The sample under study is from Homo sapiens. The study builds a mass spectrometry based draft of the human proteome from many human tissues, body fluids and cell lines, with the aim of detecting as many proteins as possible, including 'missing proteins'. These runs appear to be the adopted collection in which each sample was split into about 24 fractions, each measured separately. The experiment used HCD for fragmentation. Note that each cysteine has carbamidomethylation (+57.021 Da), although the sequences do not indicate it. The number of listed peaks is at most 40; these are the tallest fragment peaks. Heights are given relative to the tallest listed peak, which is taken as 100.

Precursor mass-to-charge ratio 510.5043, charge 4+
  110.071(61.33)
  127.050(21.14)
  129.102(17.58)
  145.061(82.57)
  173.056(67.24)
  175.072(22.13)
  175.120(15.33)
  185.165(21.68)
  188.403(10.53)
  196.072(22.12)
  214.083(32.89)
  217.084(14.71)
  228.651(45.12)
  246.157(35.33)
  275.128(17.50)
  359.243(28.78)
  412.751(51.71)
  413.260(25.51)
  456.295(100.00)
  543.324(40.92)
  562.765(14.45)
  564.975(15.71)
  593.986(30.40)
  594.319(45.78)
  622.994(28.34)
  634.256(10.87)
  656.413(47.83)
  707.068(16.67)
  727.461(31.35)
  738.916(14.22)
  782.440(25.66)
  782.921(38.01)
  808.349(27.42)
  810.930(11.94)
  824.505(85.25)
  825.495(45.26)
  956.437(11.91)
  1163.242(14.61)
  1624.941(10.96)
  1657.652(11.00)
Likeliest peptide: DGSSESSYKHHPALSPIAR
Confidence in the match: 99%
Molecular formula: C87H135N27O30; Monoisotopic mass: 2037.9868 Da; Matched intensity: 71%; Measured neutral mass: 2037.988 Da; Stretches of unproven order: D1-G2, S7-H11
Fragment assignments:
y4: 456.295
y8: 824.505
a2: 145.061
b2: 173.056
imm H: 110.071
y8^2+: 412.751
y6: 656.413
y16^3+ M+1: 594.319
y4^2+: 228.651
y5: 543.324
y2: 246.157
y7: 727.461
y16^3+: 593.986
y3: 359.243
y17^3+: 622.994
y14^2+: 782.440
internal-SS: 175.072
internal-HH: 275.128
y15^3+: 564.975
y1: 175.120
internal-SE: 217.084
y13^2+: 738.916